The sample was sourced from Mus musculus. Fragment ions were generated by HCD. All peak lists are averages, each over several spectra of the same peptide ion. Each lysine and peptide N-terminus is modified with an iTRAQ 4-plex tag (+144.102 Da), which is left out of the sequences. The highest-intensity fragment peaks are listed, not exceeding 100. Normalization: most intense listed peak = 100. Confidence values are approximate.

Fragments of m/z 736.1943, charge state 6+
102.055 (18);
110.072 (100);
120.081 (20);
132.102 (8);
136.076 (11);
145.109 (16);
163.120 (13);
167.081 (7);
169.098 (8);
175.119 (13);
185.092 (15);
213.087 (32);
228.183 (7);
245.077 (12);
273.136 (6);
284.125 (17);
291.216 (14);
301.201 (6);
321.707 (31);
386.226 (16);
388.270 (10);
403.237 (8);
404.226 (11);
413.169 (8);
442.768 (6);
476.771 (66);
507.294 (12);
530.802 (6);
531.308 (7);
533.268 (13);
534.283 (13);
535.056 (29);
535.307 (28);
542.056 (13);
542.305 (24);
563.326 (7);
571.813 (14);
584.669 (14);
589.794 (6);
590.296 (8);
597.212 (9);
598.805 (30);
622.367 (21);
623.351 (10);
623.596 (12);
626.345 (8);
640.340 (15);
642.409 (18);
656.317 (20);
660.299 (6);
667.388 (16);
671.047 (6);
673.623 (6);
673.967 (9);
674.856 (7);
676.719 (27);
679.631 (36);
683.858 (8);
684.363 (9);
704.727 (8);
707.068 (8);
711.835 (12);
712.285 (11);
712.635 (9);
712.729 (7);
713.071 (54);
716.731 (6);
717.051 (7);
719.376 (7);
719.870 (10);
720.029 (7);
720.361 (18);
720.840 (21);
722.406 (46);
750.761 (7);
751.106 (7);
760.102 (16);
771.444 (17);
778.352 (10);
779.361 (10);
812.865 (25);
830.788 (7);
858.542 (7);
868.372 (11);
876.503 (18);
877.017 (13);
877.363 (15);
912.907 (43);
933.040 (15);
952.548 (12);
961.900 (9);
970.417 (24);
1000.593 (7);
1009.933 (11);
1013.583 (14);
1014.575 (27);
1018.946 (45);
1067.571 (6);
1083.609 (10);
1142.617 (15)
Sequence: RILDEIEEHSIKIYHLPDAES[+79.9663]DEDEDFKEQTR
P(correct): 0.99
Modified residues: phosphorylation on S21; Calculated monoisotopic mass: 4411.1222 Da; Cleavages seen: 23 of 31; Residues whose order the peaks leave open: R1-D4, I11-K12, P17-D18, A19-S21, Q30-T31
Peak labels: 110.07 [immonium H] | 476.77 [y6^2] | 722.41 [b15^3] | 1018.95 [y16-98^2] | 912.91 [y14-98^2] | 213.09 [internal-PD] | 321.71 [b4^2] | 598.81 [y8^2] | 535.31 [internal-DFK] | 1014.58 [b14^2] | 676.72 [b14^3] | 812.87 [y12-98^2] | 970.42 [y15-98^2] | 622.37 [b13^3] | 720.84 [y10^2] | 120.08 [immonium F] | 656.32 [y9^2] | 102.06 [immonium E] | 642.41 [b4] | 876.50 [b12^2] | 284.13 [internal-PDA] | 771.44 [b5] | 760.10 [b16^3] | 145.11 [intact tag] | 386.23 [b5^2] | 640.34 [b9^2] | 185.09 [internal-PD-28] | 933.04 [b13^2] | 1142.62 [b8] | 571.81 [b8^2] | 584.67 [b12^3] | 1013.58 [b7] | 533.27 [y4] | 534.28 [y7^2] | 175.12 [y1] | 877.02 [b12^2 iso1] | 952.55 [y6] | 245.08 [internal-DE] | 711.84 [y10-18^2] | 507.29 [b7^2] | 404.23 [y3] | 136.08 [immonium Y] | 712.29 [y16^3] | 778.35 [y11^2] | 719.87 [precursor-98^6] | 684.36 [b10^2 iso1] | 961.90 [y14^2] | 683.86 [b10^2] | 590.30 [y8-17^2] | 403.24 [y5^2] | 413.17 [internal-PDAE] | 674.86 [b10-18^2] | 720.03 [precursor-98^6 iso1] | 830.79 [b18^3] | 1067.57 [y7] | 442.77 [b6^2] | 589.79 [y8-18^2]